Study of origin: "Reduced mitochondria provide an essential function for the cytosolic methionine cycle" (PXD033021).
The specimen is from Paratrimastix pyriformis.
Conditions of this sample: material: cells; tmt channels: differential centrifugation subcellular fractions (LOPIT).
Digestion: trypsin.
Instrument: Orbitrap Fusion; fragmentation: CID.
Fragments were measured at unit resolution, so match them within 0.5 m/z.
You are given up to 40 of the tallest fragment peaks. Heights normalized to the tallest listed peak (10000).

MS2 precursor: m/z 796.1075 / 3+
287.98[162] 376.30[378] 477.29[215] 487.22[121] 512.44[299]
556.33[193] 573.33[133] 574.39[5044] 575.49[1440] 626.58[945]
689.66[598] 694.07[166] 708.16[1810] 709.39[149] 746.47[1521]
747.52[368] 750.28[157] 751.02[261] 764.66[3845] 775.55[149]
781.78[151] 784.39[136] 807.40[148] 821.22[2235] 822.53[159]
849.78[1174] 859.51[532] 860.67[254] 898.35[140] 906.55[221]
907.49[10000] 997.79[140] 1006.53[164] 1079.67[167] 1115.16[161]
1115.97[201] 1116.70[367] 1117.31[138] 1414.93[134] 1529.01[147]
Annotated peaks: y1+ +K(+229.16) at 376.30 | y2+ +T at 477.29 | y3+ +P at 574.39 | y5+ +GD at 746.47 | y6+ +L at 859.51 | b8++ at 626.58 | b9++ +Y at 708.16 | b10++ +L at 764.66 | b11++ +L at 821.22 | b12++ +G at 849.78 | y3+ M+1 at 575.49 | y5+ M+1 at 747.52 | y6+ M+1 at 860.67
Rank 1: (+229.16)-YFRPTEVEYLLGDPTK(+229.16) (confidence 99%)
Mods: a TMT 6/10/11-plex tag on the N-terminus and a TMT 6/10/11-plex tag on K16
Formula: C106[13C]8H174N22[15N]2O31
Cleavages seen: 8 of 15
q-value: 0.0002
Source protein: GDP-mannose 4,6-dehydratase (PAPYR_3351, A0ABQ8US38)
Protein positions: 317-332
Organism: Paratrimastix pyriformis
Neutral mass: 2385.301 Da